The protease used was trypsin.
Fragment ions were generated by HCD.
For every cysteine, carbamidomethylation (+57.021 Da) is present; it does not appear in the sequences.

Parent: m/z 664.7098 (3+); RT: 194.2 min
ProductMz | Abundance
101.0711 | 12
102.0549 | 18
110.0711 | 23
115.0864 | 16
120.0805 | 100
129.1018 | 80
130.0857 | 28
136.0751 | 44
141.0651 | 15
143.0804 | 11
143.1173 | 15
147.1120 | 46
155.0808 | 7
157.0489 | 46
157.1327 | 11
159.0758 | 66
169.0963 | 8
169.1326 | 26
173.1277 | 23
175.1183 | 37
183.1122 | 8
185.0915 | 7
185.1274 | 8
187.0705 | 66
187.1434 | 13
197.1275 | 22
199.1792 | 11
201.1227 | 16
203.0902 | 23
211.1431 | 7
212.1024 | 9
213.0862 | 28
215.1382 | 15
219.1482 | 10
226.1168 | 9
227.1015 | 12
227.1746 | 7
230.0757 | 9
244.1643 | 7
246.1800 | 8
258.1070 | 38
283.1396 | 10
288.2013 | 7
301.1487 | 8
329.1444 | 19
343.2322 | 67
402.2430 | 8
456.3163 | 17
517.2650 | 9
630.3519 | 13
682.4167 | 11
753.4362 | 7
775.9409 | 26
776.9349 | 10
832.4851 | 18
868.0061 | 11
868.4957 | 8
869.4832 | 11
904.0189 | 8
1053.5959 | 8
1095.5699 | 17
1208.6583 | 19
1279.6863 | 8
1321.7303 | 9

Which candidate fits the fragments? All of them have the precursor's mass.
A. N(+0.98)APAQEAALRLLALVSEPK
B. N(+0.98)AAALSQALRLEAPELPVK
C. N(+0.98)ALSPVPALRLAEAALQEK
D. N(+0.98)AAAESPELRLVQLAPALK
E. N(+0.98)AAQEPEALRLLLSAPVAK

B, sequence N(+0.98)AAALSQALRLEAPELPVK. In terms of matched b and y ions, the counts are 3 for A, 11 for B, 2 for C, 6 for D and 4 for E.

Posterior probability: 99%
What each peak is: 101.0711 [Imm-Q]; 102.0549 [Imm-E]; 129.1018 [y1-H2O]; 130.0857 [y1-NH3]; 147.1120 [y1]; 159.0758 [a2]; 187.0705 [b2]; 246.1800 [y2]; 258.1070 [b3]; 301.1487 [a4]; 329.1444 [b4]; 343.2322 [y3]; 456.3163 [y4]; 682.4167 [y6]; 775.9409 [y14 2+]; 832.4851 [y15 2+]; 868.0061 [y16 2+]